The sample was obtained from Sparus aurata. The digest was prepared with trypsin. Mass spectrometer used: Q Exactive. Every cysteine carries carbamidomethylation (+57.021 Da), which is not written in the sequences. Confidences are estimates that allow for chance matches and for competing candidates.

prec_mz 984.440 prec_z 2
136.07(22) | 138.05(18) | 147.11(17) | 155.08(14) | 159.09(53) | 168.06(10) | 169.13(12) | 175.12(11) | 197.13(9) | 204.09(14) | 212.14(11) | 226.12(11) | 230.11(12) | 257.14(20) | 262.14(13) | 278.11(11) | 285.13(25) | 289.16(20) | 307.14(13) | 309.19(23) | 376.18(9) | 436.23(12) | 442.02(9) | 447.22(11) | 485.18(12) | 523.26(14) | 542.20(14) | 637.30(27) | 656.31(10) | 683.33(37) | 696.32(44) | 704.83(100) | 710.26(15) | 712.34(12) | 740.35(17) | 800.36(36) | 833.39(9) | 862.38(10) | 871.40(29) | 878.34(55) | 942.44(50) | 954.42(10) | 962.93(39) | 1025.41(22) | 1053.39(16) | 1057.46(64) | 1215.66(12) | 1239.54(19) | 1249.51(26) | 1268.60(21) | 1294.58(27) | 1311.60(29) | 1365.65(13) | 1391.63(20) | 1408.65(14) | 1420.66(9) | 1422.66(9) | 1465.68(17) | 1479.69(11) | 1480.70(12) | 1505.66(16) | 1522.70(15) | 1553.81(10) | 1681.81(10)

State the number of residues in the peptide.
Residues: 19.

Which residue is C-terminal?
Arginine, written R.

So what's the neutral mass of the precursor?
Take the m/z, subtract 1.00728, multiply what remains by 2, and you get 1966.865 Da.

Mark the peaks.
| m/z | ion |
|---|---|
| 175.12 | y1 |
| 289.16 | y3 |
| 436.23 | y4 |
| 523.26 | y5 |
| 637.30 | y6 |
| 800.36 | y7 |
| 871.40 | y8 |
| 942.44 | y9 |
| 1057.46 | y10 |
| 1311.60 | y12 |
| 656.31 | y12^2 |
| 1408.65 | y13 |
| 704.83 | y13^2 |
| 1465.68 | y14 |
| 1522.70 | y15 |
| 1294.58 | y12-NH3 |
| 1391.63 | y13-NH3 |
| 696.32 | y13-NH3^2 |
| 1505.66 | y15-NH3 |
| 485.18 | b5-H2O |
| 542.20 | b6-H2O |
| 155.08 | int(GP) |
| 278.11 | int(YN) |
| 136.07 | Imm-Y |
| 159.09 | Imm-W |

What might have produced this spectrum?
1) DGSWGGPPR[+0.9840]DAAYNSFGGR, probability 90%

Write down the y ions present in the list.
y1, y3, y4, y5, y6, y7, y8, y9, y10, y12, y13, y14 and y15.